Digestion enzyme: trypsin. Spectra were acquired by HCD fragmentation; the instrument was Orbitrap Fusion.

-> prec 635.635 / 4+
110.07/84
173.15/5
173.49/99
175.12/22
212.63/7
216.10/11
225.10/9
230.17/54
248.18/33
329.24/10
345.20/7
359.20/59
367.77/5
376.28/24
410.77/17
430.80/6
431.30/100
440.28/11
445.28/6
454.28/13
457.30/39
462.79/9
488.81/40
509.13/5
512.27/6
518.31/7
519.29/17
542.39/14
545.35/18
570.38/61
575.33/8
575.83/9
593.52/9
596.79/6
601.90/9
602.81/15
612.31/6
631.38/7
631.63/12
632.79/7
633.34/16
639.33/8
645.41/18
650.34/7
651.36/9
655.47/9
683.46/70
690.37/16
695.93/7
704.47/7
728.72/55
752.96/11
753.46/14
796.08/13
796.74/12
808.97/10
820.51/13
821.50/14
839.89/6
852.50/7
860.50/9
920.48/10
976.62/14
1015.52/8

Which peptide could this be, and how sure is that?
(tmt)-VQLLHSQNTSLIN(deam)QK(tmt)K(tmt) - 98%

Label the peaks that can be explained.
* 110.07 = Imm-H
* 216.10 = int(SQ)
* 225.10 = int(HS)
* 230.17 = cleaved tag
* 329.24 = b1+
* 376.28 = y1+
* 410.77 = b5++
* 431.30 = y3++
* 445.28 = b6-H2O++
* 454.28 = b6++
* 457.30 = b2+
* 488.81 = y4++
* 518.31 = b7++
* 542.39 = a3+
* 545.35 = y5++
* 570.38 = b3+
* 575.33 = b8++
* 575.83 = b8++ isotope
* 601.90 = y6++
* 631.38 = parent-NH3++++
* 631.63 = parent-NH3++++ isotope
* 645.41 = y7++
* 655.47 = a4+
* 683.46 = b4+
* 695.93 = y8++
* 752.96 = y9++
* 753.46 = y9++ isotope
* 860.50 = y11++
* 976.62 = y4+